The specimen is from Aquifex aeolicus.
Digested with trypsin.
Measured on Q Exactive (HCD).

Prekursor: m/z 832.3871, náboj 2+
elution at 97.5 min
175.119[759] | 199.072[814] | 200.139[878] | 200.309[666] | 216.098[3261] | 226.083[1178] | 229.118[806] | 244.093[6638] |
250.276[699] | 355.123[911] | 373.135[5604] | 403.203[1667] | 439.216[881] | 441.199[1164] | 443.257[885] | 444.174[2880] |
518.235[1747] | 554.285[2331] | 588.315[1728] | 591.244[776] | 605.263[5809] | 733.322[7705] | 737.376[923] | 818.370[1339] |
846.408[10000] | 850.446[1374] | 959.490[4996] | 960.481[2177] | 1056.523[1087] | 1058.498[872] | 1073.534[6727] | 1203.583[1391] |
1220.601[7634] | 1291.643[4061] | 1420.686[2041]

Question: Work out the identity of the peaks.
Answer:
175.119 y_1 +R
403.203 y_3 +NN
518.235 y_4 +D
605.263 y_5 +S
733.322 y_6 +Q
846.408 y_7 +L
959.490 y_8 +L
1073.534 y_9 +N
1220.601 y_10 +F
1291.643 y_11 +A
1420.686 y_12 +E
244.093 b_2 +NE
373.135 b_3 +E
444.174 b_4 +A
591.244 b_5 +F
818.370 b_7 +NL
1203.583 y_10-NH3
226.083 b_2-H2O
355.123 b_3-H2O
216.098 a_2

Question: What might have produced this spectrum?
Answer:
1) NEEAFNLLQSDNNR (confidence 99%)

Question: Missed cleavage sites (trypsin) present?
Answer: Missed cleavages: none.

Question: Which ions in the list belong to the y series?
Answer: y1, y3, y4, y5, y6, y7, y8, y9, y10, y11 and y12.

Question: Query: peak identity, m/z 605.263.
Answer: The peak at m/z 605.263 is y_5: the last 5 residues (SDNNR), charge 1+.